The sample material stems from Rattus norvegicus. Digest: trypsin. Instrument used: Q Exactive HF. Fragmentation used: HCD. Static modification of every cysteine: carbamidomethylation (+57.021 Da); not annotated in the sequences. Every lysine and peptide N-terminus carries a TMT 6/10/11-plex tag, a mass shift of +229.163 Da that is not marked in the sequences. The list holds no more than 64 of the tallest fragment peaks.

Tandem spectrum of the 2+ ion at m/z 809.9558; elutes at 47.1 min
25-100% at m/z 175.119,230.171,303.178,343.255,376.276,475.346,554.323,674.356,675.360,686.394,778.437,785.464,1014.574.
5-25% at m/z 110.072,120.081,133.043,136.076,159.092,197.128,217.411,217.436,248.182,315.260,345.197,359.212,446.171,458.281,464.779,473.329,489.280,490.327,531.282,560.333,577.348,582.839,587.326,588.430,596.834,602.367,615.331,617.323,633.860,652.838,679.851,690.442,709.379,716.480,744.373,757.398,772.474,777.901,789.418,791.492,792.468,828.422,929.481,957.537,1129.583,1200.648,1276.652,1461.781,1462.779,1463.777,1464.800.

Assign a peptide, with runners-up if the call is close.
LFSLTPAEVEQR
Confidence: very strong

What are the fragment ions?
175.119  y1
303.178  y2
531.282  y4
828.422  y7
929.481  y8
1129.583  y10
1276.652  y11
343.255  b1
490.327  b2
577.348  b3
690.442  b4
791.492  b5
315.260  a1
120.081  F immonium
230.171  tag ion

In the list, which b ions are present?
b1, b2, b3, b4 and b5.